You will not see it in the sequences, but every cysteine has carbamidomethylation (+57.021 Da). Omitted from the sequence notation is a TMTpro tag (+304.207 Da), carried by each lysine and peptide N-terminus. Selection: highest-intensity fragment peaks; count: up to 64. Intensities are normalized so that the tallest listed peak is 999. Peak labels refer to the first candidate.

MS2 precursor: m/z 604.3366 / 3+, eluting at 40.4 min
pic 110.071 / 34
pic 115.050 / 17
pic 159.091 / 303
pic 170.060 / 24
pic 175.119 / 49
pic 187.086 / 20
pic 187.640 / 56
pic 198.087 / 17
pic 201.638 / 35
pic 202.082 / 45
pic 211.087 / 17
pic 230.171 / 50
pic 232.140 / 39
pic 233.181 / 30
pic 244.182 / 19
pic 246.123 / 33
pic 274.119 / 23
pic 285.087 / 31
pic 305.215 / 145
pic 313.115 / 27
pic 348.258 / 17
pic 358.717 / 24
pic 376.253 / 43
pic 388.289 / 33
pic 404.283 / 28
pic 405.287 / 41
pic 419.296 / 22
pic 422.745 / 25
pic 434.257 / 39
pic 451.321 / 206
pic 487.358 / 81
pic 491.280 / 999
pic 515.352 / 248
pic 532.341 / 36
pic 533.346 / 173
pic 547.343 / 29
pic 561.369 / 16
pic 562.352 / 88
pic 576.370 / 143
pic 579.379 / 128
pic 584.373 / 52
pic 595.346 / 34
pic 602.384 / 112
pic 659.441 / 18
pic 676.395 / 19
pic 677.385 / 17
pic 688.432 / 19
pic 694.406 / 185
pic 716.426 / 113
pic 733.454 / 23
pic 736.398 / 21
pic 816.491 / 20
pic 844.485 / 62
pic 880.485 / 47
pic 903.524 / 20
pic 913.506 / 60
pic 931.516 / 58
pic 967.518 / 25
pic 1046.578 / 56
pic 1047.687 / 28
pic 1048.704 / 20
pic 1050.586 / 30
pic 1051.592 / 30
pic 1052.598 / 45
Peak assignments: 451.321 y1 | 579.379 y2 | 694.406 y3 | 880.485 y4 | 967.518 y5 | 515.352 b2 | 602.384 b3 | 716.426 b4 | 844.485 b5 | 931.516 b6 | 561.369 y2-18 | 562.352 y2-17 | 676.395 y3-18 | 677.385 y3-17 | 584.373 b3-18 | 913.506 b6-18 | 487.358 a2 | 688.432 a4 | 816.491 a5 | 903.524 a6 | 159.091 imm W | 305.215 whole tag
Call: PISNQSWDQK
P(correct): 99%
Chemical formula: C68[13C]14H129N17[15N]4O24
Calculated mass: 1809.9870 Da
Error: +0.5 ppm
Share of listed intensity explained: 45%
Species: Homo sapiens
Residues the ladder does not order: P1-I2

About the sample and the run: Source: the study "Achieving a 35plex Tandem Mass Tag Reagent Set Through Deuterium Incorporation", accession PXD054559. In terms of species, the sample is from Homo sapiens. The sample: material: cells. Proteolytic enzyme: trypsin. Precursor fragmentation: HCD.